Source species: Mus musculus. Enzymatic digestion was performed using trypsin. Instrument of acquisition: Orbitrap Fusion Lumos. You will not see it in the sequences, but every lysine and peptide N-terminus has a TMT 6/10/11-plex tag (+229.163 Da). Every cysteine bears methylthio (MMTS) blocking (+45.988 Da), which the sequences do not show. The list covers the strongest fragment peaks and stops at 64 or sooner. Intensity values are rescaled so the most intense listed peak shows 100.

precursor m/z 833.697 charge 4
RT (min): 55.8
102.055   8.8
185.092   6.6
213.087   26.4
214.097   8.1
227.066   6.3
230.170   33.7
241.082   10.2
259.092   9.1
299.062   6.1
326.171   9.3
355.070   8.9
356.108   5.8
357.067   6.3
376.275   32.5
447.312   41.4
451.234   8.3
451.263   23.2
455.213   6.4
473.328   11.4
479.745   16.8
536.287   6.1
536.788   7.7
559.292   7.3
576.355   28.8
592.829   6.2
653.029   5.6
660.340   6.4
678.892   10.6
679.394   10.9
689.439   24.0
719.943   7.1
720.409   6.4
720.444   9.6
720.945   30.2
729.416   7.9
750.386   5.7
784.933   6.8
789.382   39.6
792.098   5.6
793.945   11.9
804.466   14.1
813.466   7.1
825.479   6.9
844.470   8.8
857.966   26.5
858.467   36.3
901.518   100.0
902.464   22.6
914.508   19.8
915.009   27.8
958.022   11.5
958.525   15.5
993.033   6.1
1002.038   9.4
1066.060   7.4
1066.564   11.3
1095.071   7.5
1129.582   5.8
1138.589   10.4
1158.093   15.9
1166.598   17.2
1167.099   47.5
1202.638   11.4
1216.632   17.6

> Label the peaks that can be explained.
Imm-E = 102.055; PD-CO internal = 185.092; PD internal = 213.087; tag ion = 230.170; PDL internal = 326.171; y(1) = 376.275; y(2) = 447.312; y(6)++ = 451.263; PDLE internal = 455.213; b(3) = 559.292; y(3) = 576.355; b(4) = 660.340; b(8)++ = 678.892; b(8)++ iso1 = 679.394; y(4) = 689.439; b(9)-H2O++ = 720.409; b(9)++ = 729.416; b(10)-NH3++ = 784.933; b(5) = 789.382; y(5) = 804.466; PKTQE internal = 813.466; b(11)++ = 857.966; b(11)++ iso1 = 858.467; y(6) = 901.518; b(6) = 902.464; b(12)++ = 914.508; b(12)++ iso1 = 915.009; b(13)++ = 958.022; b(13)++ iso1 = 958.525; b(14)-NH3++ = 993.033; b(15)++ = 1066.060; b(15)++ iso1 = 1066.564; b(17)-NH3++ = 1129.582; b(18)-NH3++ = 1158.093; b(18)++ = 1166.598

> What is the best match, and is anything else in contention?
{"EAETEIPKTQEISSEGSGVPDLEAK": 0.99}